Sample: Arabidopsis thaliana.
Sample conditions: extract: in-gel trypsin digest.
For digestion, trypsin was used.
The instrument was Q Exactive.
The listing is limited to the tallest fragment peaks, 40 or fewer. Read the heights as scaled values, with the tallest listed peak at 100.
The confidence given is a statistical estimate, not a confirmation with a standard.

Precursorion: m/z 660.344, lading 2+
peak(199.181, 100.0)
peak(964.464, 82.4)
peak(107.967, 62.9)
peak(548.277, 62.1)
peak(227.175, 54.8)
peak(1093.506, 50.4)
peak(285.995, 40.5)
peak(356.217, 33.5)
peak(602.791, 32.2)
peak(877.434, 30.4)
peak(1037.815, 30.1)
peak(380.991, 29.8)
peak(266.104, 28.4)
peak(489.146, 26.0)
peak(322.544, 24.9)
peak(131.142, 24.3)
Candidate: LLESSEISASQR (highly likely, 90%)
Molecular formula: C54H94N16O22 | Monoisotopic mass: 1318.6729 Da | Share of listed intensity explained: 58% | Neutral mass: 1318.673 Da
What each peak is: a2 199.181 | b2 227.175 | b3 356.217 | y5 548.277 | y8 877.434 | y9 964.464 | y10 1093.506